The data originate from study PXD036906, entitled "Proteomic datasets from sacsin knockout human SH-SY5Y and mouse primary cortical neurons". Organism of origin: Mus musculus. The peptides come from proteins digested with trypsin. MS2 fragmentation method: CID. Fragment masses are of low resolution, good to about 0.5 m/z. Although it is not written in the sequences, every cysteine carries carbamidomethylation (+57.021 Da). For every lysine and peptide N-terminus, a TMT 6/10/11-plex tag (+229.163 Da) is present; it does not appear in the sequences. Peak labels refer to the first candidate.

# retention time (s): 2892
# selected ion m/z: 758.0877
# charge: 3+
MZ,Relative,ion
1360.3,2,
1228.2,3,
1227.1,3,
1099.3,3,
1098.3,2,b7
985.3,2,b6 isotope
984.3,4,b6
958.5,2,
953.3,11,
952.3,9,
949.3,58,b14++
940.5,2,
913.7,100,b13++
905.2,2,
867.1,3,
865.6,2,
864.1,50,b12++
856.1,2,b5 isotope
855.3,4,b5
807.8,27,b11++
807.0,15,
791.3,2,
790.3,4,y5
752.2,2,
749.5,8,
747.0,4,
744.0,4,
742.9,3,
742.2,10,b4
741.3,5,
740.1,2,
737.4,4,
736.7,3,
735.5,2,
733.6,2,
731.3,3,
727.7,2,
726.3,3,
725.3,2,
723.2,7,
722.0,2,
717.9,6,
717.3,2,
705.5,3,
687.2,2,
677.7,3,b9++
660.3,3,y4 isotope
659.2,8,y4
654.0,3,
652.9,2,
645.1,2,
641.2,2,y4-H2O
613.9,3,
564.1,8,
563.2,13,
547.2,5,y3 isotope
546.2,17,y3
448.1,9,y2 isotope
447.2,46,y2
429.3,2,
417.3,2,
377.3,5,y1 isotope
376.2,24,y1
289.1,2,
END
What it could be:
- QQQQIENQQQMLVAK | secure
Mods: only the fixed ones
Elemental formula: C91[13C]8H168N26[15N]2O30S
Precursor mass error: +0.1 ppm
Explained intensity: 70%
Bonds covered: 10 of 14
Measured neutral mass: 2271.241 Da
Order not fixed by the main ion series: Q1-Q4